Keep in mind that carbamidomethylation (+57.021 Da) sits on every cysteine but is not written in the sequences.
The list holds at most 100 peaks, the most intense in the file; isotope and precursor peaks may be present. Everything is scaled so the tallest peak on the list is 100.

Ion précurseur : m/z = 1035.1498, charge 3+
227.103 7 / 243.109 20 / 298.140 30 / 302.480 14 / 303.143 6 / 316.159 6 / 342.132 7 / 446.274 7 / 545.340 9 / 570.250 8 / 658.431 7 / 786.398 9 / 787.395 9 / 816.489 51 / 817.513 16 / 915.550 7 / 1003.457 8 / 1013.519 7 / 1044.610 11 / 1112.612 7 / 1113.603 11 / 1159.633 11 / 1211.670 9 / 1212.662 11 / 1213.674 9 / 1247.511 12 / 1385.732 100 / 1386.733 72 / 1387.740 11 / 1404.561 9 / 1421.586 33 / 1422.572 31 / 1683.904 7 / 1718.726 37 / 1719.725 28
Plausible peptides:
1) YRGPVEDADDESSPAEPEDEVSAIVSALR, very likely
Molecular formula: C130H203N35O53
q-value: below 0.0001
Observed mass: 3102.428 Da
Annotated peaks: EP internal (227.103), PAE internal (298.140), b2-NH3 (303.143), PED internal (342.132), y4 (446.274), y5 (545.340), y6 (658.431), y8 (816.489), y9 (915.550), b9 (1003.457), y10 (1044.610), y11 (1159.633), b11 (1247.511), y13 (1385.732), y13 isotope (1386.733), y13 2nd isotope (1387.740), b13-NH3 (1404.561), b13 (1421.586), b16 (1718.726), b16 isotope (1719.725)

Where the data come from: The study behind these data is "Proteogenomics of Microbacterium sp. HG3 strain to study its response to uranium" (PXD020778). Source species: Microbacterium sp. Experimental condition: strain: HG3. Protease used: trypsin. Instrument: Q Exactive HF.